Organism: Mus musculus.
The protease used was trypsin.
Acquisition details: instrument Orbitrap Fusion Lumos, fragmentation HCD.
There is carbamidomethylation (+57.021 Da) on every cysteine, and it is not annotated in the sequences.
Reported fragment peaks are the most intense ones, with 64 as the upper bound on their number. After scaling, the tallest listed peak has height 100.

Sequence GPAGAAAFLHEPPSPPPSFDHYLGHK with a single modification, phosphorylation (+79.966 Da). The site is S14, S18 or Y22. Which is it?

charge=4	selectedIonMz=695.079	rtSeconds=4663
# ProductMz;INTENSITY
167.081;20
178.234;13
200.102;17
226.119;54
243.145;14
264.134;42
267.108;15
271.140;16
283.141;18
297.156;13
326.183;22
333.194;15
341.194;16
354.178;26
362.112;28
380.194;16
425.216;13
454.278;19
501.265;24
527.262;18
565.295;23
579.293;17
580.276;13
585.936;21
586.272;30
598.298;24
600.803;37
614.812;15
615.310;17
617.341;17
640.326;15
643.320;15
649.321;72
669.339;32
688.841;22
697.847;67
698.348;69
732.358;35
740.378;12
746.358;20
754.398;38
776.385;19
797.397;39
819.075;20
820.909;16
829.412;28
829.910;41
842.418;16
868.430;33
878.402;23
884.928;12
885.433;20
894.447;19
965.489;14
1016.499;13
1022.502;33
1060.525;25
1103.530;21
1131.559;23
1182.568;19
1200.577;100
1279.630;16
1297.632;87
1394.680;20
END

It is S14, and not S18, that fits y11++ at 649.321, y10 at 1200.577 and y11 at 1297.632. Judged by y11++ at 649.321, y10 at 1200.577 and y11 at 1297.632, the fit is to S14 and not to Y22. GPAGAAAFLHEPPS[Phospho]PPPSFDHYLGHK, modified at S14.

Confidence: 99%
Labelled peaks: 341.194 [y3]; 454.278 [y4]; 617.341 [y5]; 754.398 [y6]; 1016.499 [y8]; 1103.530 [y9]; 1200.577 [y10]; 1297.632 [y11]; 649.321 [y11++]; 1394.680 [y12]; 697.847 [y12++]; 878.402 [y15++]; 585.936 [y15+++]; 226.119 [b3]; 283.141 [b4]; 354.178 [b5]; 425.216 [b6]; 643.320 [b8]; 1022.502 [b11]; 1182.568 [y10-H2O]; 1279.630 [y11-H2O]; 688.841 [y12-H2O++]; 732.358 [y13-H3PO4++]; 829.412 [y15-H3PO4++]; 740.378 [b16-H3PO4++]; 326.183 [a5]; 200.102 [internal-AGA]; 267.108 [internal-HE]; 271.140 [internal-AGAA]; 297.156 [internal-PAGA]; 362.112 [internal-PPS[Phospho]]; 380.194 [internal-LHE]; 527.262 [internal-FLHE]; 586.272 [y15+++ isotope]; 698.348 [y12++ isotope]; 829.910 [y15-H3PO4++ isotope]